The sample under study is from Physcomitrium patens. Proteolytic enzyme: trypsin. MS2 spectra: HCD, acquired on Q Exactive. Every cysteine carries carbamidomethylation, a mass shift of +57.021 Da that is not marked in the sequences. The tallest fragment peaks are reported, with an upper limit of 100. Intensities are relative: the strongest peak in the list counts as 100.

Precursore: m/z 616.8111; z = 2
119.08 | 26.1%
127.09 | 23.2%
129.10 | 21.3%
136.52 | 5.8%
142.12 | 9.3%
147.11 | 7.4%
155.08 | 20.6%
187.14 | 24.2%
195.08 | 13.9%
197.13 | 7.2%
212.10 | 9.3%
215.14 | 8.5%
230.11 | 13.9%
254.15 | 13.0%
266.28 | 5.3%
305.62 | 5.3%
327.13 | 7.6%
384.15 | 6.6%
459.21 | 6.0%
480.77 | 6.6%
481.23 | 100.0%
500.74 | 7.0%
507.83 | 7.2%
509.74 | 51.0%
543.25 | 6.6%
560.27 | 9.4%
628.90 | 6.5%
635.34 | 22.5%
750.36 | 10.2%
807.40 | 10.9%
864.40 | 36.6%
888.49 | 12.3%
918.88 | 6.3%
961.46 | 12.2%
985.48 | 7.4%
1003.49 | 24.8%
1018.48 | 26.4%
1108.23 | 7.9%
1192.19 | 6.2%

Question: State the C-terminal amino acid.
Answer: K = lysine.

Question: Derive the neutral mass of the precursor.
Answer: Applying (m/z − 1.00728) × 2 yields 1231.608 Da.

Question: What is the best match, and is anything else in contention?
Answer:
1) LTGPGGDGASTTAK (confidence 0.99)

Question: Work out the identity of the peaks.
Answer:
  147.11 y1
  635.34 y7
  750.36 y8
  864.40 y10
  961.46 y11
  481.23 y11++
  1018.48 y12
  509.74 y12++
  560.27 y13++
  215.14 b2
  129.10 y1-H2O
  500.74 y12-H2O++
  197.13 b2-H2O
  254.15 b3-H2O
  187.14 a2
  127.09 int(GP-CO)
  155.08 int(GP)
  212.10 int(GPG)
  327.13 int(PGGD)
  384.15 int(PGGDG)

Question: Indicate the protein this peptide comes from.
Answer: Uncharacterized protein (LOC112272658, A0A2K1IX92), residues 93 to 106.

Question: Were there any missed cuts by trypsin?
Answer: No site was missed.

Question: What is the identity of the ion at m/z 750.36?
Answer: That's y8 at m/z 750.36, in other words the last 8 residues (DGASTTAK), charge 1+.